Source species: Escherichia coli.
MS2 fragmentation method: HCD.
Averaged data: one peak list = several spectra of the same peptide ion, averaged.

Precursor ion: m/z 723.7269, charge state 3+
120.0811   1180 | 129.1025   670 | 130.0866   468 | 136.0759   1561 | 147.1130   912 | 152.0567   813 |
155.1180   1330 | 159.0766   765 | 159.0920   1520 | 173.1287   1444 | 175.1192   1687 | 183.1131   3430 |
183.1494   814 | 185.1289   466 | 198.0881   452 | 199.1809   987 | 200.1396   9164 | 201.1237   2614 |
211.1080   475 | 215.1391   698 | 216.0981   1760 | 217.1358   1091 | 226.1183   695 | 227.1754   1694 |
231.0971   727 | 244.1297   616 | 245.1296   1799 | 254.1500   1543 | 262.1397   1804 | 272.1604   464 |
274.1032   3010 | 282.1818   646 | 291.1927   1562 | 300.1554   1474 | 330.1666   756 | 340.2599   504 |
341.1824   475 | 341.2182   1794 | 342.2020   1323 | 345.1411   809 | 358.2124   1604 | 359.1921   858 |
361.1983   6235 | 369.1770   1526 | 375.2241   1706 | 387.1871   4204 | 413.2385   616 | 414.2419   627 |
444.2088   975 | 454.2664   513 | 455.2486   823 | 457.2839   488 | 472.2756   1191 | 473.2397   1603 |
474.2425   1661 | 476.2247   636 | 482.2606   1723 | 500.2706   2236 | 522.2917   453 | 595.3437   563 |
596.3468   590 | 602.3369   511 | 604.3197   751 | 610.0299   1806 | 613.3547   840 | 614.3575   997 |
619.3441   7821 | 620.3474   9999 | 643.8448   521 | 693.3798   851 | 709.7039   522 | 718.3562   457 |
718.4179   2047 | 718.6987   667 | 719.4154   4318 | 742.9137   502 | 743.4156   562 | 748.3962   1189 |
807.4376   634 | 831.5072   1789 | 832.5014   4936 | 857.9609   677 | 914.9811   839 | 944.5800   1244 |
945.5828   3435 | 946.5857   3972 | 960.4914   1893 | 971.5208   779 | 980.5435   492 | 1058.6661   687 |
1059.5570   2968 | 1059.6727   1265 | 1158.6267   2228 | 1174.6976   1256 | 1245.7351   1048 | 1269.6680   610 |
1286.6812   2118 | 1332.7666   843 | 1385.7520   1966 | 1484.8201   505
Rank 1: NLLNTEVVQVVEQVKDWR (very high, 99%)
Modified residues: none
Calculated monoisotopic mass: 2168.1590 Da
Matched intensity: 27%
Backbone bonds with an ion: 14 of 17
Order taken from the database: N1-L2, E12-V14
Assigned peaks: a2 = 200.1396 | y2 = 361.1983 | y8 = 1059.5570 | y9 = 1158.6267 | y10 = 1286.6812 | y11 = 1385.7520 | y7 = 960.4914 | b3 = 341.2182 | y1 = 175.1192 | Imm-W = 159.0920 | internal-NTEV = 444.2088 | y11(2+) = 693.3798 | y15(2+) = 914.9811 | internal-NTE = 345.1411 | y16(2+) = 971.5208 | internal-TEV = 330.1666 | y4 = 604.3197 | y14(2+) = 857.9609 | y3 = 476.2247 | y13(2+) = 807.4376 | y10-17 = 1269.6680 | y12(2+) iso1 = 743.4156 | y10(2+) = 643.8448 | y12 = 1484.8201 | y12(2+) = 742.9137 | b2-17 = 211.1080